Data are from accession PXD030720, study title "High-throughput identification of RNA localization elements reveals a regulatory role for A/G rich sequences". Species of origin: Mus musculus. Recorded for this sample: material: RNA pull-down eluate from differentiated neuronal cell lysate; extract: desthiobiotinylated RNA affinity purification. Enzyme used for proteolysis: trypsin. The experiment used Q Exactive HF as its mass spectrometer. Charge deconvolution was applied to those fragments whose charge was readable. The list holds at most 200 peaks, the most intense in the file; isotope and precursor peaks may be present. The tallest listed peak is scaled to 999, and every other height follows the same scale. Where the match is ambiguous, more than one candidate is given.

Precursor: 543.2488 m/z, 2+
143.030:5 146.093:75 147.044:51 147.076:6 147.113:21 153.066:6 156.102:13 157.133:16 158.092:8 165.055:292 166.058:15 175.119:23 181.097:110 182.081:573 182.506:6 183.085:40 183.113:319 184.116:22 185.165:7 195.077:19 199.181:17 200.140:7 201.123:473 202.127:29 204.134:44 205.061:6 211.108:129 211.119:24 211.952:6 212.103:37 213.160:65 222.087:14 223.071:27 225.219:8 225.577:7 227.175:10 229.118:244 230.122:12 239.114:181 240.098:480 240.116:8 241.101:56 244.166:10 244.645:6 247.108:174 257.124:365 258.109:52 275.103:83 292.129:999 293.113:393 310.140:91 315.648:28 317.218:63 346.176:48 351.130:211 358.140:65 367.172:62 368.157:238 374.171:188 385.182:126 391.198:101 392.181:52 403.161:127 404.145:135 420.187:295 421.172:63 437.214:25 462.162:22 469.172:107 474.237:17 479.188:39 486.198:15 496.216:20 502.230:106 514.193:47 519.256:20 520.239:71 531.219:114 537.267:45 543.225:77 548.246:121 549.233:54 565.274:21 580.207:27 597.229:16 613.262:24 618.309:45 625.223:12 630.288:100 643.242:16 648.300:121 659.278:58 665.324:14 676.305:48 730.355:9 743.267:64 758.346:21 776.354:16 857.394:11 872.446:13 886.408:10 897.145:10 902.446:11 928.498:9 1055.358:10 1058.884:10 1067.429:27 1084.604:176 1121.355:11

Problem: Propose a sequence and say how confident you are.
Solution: EVYQQQQY, near certain

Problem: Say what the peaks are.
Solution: 182.08: y1; 183.09: y1 M+1; 201.12: a2; 202.13: a2 M+1; 211.11: b2-H2O; 229.12: b2; 230.12: b2 M+1; 292.13: y2-H2O; 293.11: y2-NH3; 310.14: y2; 374.17: b3-H2O; 385.18: int(QQQ); 391.20: int(VYQ); 392.18: b3; 420.19: y3-H2O; 421.17: y3-NH3; 502.23: b4-H2O; 519.26: int(VYQQ); 520.24: b4; 548.25: y4-H2O; 549.23: y4-NH3; 630.29: b5-H2O; 648.30: b5; 758.35: b6-H2O; 776.35: b6; 886.41: b7-H2O

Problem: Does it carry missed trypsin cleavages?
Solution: No missed sites.